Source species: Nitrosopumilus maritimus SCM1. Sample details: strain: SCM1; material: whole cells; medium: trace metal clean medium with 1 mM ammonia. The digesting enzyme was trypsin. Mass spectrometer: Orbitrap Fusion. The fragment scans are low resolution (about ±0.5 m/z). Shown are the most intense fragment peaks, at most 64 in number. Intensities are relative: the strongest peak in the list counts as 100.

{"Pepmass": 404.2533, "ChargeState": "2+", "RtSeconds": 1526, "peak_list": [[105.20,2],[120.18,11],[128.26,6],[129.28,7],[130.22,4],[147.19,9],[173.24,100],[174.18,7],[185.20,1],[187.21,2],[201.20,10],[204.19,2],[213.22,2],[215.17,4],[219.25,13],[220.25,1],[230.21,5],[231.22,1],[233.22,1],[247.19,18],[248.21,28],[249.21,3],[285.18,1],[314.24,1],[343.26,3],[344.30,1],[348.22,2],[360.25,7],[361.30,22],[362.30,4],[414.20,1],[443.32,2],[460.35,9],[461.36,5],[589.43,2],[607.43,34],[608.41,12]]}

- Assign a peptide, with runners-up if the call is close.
  SIFVLTK (secure)

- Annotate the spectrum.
  147.19  y1
248.21  y2
361.30  y3
460.35  y4
607.43  y5
201.20  b2
129.28  y1-H2O
230.21  y2-H2O
343.26  y3-H2O
589.43  y5-H2O
173.24  a2
120.18  Imm-F
362.30  y3 iso1
608.41  y5 iso1